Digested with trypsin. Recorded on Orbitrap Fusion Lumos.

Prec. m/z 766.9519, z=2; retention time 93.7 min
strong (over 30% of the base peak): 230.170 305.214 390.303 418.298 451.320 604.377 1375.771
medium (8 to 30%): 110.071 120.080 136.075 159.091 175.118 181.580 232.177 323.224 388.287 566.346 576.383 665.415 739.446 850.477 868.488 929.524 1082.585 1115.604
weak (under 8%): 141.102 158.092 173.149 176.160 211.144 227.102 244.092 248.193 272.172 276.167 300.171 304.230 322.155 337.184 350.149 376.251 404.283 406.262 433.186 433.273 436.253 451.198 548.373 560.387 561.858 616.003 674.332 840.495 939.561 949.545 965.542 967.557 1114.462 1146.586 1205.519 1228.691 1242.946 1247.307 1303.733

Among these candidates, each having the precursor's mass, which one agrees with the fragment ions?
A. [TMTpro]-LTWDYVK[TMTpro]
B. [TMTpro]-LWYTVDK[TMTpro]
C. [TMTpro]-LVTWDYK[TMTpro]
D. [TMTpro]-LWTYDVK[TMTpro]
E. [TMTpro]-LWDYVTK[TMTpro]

Final answer: B, [TMTpro]-LWYTVDK[TMTpro]. b and y ions with a match: 4 for A, 10 for B, 4 for C, 8 for D and 6 for E.

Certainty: 0.98
Explained peaks: 136.075 immonium Y, 159.091 immonium W, 305.214 tag ion, 322.155 int(WY-CO), 350.149 int(WY), 390.303 a1+, 418.298 b1+, 433.186 int(WYT-H2O), 451.198 int(WYT), 451.320 y1+, 566.346 y2+, 576.383 a2+, 604.377 b2+, 665.415 y3+, 739.446 a3+, 840.495 a4+, 850.477 b4-H2O+, 868.488 b4+, 929.524 y5+, 939.561 a5+, 949.545 b5-H2O+, 967.557 b5+, 1082.585 b6+, 1115.604 y6+